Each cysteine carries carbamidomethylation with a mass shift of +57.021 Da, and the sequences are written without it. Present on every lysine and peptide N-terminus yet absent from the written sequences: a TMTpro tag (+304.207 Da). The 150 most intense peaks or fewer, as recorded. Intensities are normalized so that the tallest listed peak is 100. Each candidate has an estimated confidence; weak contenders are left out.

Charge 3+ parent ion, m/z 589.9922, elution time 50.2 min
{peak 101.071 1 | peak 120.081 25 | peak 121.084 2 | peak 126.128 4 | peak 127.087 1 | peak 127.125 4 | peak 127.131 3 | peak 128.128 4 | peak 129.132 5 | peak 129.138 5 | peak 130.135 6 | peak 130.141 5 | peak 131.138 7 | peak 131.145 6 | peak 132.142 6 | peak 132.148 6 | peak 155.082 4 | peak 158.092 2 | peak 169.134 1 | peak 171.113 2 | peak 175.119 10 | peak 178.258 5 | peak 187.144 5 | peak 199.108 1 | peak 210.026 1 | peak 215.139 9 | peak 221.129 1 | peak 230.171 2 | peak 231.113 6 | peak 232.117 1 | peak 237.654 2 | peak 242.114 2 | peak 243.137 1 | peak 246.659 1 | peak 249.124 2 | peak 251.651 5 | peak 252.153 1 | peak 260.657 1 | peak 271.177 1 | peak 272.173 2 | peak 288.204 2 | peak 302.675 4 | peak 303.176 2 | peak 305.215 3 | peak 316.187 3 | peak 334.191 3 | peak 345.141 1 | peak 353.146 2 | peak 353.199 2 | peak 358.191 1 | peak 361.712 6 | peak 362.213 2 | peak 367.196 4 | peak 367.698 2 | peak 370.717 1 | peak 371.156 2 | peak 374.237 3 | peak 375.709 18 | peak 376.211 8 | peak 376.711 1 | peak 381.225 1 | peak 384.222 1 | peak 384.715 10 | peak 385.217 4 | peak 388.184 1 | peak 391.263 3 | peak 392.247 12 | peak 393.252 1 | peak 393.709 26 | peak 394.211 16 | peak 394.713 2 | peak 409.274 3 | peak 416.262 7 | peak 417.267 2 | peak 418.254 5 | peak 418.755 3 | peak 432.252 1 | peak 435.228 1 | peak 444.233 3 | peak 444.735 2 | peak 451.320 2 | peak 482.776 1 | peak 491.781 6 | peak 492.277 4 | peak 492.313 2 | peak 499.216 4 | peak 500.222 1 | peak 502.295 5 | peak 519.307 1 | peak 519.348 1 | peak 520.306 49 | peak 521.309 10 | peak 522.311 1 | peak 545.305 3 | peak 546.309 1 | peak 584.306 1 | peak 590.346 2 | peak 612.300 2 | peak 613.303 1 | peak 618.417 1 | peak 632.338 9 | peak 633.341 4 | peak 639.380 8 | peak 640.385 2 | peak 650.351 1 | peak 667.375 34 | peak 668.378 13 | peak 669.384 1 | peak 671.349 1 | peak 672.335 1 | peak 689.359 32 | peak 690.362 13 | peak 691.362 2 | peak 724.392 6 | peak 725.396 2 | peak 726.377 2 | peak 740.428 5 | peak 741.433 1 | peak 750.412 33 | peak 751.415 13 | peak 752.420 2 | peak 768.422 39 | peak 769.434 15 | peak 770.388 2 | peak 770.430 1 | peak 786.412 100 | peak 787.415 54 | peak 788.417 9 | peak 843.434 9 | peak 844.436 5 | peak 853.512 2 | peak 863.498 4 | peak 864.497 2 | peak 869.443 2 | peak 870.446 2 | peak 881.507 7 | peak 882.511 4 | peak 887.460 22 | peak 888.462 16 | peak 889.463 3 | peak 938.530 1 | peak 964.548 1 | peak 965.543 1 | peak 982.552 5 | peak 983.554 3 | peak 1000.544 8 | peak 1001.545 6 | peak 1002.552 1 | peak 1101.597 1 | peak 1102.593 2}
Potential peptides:
* SQFTITPGSEQIR - very strong
Mods: only the fixed ones
Calculated mass: 1766.9488 Da
Precursor error: +3.4 ppm
Matched intensity: 81%
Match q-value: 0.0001
Species: Mus musculus
Neutral mass: 1766.955 Da
Order taken from the database: none
Interpreted peaks: imm(Q) (101.071) | imm(F) (120.081) | imm(F) M+1 (121.084) | reporter ion (126.128) | int PG-CO (127.087) | reporter ion (127.125) | reporter ion (127.131) | reporter ion (128.128) | reporter ion (129.132) | reporter ion (129.138) | reporter ion (130.135) | reporter ion (130.141) | reporter ion (131.138) | reporter ion (131.145) | reporter ion (132.142) | reporter ion (132.148) | int PG (155.082) | y1-NH3 (158.092) | int TP-CO (171.113) | y1 (175.119) | int TI-CO (187.144) | int TP (199.108) | int TI (215.139) | int FT-CO (221.129) | int FT-H2O (231.113) | int FT-H2O M+1 (232.117) | int PGS (242.114) | int FT (249.124) | y2-NH3 (271.177) | y2 (288.204) | tag ion (305.215) | int TIT (316.187) | int SEQ (345.141) | int PGSE (371.156) | b1 (392.247) | b1 M+1 (393.252) | y7++ (393.709) | y7++ M+1 (394.211) | y7++ M+2 (394.713) | y3 (416.262) | y3 M+1 (417.267) | y8-H2O++ (435.228) | y8++ (444.233) | y8++ M+1 (444.735) | a2 (492.313) | int PGSEQ (499.216) | int PGSEQ M+1 (500.222) | b2-H2O (502.295) | b2 (520.306) | b2 M+1 (521.309) | b2 M+2 (522.311) | y4 (545.305) | y4 M+1 (546.309) | int PGSEQI (612.300) | int PGSEQI M+1 (613.303) | y5 (632.338) | y5 M+1 (633.341) | a3 (639.380) | a3 M+1 (640.385) | b3-NH3 (650.351) | b3 (667.375) | b3 M+1 (668.378) | b3 M+2 (669.384) | y6-H2O (671.349) | y6-NH3 (672.335) | y6 (689.359) | y6 M+1 (690.362) | y6 M+2 (691.362) | a4 (740.428) | a4 M+1 (741.433) | b4-H2O (750.412) | b4-H2O M+1 (751.415) | b4-H2O M+2 (752.420) | b4 (768.422) | y7 (786.412) | y7 M+1 (787.415) | y7 M+2 (788.417) | a5 (853.512) | b5-H2O (863.498) | b5-H2O M+1 (864.497) | y8-H2O (869.443) | y8-H2O M+1 (870.446) | b5 (881.507) | b5 M+1 (882.511) | y8 (887.460) | y8 M+1 (888.462) | y8 M+2 (889.463) | b6-H2O (964.548) | b6-H2O M+1 (965.543) | b6 (982.552) | b6 M+1 (983.554) | y9 (1000.544) | y9 M+1 (1001.545) | y9 M+2 (1002.552) | y10 (1101.597) | y10 M+1 (1102.593)

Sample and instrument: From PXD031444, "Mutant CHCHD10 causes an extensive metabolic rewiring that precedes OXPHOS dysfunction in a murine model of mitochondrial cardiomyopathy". The biological material was derived from Mus musculus. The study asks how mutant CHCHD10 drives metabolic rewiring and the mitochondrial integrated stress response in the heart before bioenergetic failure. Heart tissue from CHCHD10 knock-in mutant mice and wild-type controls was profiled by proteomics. The sample: material: heart. The protease used was trypsin. Acquisition details: instrument Orbitrap Fusion Lumos, fragmentation HCD.